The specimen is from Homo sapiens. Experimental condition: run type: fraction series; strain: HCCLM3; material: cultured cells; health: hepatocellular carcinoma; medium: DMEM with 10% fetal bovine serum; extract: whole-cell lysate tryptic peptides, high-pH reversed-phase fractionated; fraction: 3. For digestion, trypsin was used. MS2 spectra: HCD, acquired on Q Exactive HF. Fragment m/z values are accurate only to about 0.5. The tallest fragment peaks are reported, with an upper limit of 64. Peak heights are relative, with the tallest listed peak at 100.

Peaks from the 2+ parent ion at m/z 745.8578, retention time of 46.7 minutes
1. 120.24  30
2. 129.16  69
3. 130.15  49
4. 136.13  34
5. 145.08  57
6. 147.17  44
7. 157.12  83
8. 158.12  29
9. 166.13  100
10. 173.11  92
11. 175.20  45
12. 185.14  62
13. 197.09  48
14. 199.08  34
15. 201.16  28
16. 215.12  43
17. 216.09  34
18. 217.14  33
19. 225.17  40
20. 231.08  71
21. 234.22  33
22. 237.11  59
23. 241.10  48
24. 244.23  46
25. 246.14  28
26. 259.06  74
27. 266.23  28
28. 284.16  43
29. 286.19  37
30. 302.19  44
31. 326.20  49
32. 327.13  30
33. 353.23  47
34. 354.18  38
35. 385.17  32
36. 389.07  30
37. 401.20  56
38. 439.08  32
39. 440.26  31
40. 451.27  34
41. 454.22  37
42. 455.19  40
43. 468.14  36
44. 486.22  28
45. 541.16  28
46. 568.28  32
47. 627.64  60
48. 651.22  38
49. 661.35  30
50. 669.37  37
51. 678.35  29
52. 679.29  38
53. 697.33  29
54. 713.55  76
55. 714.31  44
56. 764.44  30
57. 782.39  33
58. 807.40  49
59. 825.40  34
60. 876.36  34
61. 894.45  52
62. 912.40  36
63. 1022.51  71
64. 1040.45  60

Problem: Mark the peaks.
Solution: F immonium 120.24; y1 166.13; a2 231.08; y2 237.11; b2-18 241.10; b2 259.06; y4 451.27; b4-18 455.19; b6 697.33; b7 825.40; b8 912.40; b9 1040.45

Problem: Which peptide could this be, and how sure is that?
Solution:
* EELTSHQSQLTAF: 99%